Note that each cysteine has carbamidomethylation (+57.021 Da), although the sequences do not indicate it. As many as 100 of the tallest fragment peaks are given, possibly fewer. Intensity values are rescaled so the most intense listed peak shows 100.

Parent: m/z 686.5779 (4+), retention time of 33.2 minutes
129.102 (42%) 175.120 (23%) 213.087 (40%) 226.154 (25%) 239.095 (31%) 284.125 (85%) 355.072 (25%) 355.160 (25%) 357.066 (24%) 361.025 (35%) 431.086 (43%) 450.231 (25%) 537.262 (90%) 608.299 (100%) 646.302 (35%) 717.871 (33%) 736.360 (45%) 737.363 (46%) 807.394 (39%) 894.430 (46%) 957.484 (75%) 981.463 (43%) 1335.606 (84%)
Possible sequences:
1) QGPKPGEQAAGGSGSVPDAASSAQASSTSR, 90%
Modified residues: none; Formula: C109H179N37O46; Monoisotopic mass: 2742.2805 Da; Bonds covered: 9 of 29; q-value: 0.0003; From protein: Uncharacterized protein (LOC101261389, A0A3Q7IZU0); Location: 57-86; Protein's organism: Solanum lycopersicum
What each peak is: 175.120 (y1), 450.231 (y4), 537.262 (y5), 608.299 (y6), 736.360 (y7), 807.394 (y8), 894.430 (y9), 981.463 (y10), 1335.606 (y14), 646.302 (b15-H2O²⁺), 213.087 (int. PD), 226.154 (int. PK), 284.125 (int. PGE), 355.160 (int. PDAA)

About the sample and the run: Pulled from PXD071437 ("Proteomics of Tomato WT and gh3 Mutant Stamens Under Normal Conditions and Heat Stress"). The sample was prepared from Solanum lycopersicum. Proteomes of tomato Micro-Tom wild type and gh3 mutant stamens are compared. Stamens from 10 mm buds were sampled under normal conditions and after 5 days of heat stress. The design tests genotype and heat effects. The sample: strain: Micro-Tom; material: stamens from 10 mm floral buds. The protease used was trypsin. Source instrument: Q Exactive.